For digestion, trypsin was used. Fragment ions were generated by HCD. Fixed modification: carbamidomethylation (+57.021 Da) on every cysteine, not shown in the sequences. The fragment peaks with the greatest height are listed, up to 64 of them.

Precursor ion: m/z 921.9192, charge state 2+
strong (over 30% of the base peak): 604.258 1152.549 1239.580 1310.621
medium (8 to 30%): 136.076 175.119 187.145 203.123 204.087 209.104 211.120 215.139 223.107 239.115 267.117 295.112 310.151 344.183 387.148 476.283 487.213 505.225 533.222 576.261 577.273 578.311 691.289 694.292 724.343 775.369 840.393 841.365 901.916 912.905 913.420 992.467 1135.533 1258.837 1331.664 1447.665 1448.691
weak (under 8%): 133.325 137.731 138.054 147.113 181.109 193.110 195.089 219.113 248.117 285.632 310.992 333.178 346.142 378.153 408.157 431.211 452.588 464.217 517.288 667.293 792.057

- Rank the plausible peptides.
  YMTHASPTLFNSGTCR
How sure: 99%
Other contenders: none

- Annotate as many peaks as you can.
  136.08 -> immonium Y; 175.12 -> y1; 181.11 -> internal HA-CO; 187.15 -> internal TL-CO; 209.10 -> internal HA; 211.12 -> internal TH-CO; 215.14 -> internal TL; 239.12 -> internal TH; 267.12 -> a2; 295.11 -> b2; 310.15 -> internal THA; 378.15 -> b3-H2O; 505.23 -> a4; 533.22 -> b4; 576.26 -> a5; 604.26 -> b5; 667.29 -> b12-NH3²⁺; 691.29 -> b6; 694.29 -> y6; 724.34 -> y13²⁺; 840.39 -> y15²⁺; 841.37 -> y7; 912.91 -> p-H2O²⁺; 1135.53 -> y10-NH3; 1152.55 -> y10; 1239.58 -> y11; 1310.62 -> y12; 1447.67 -> y13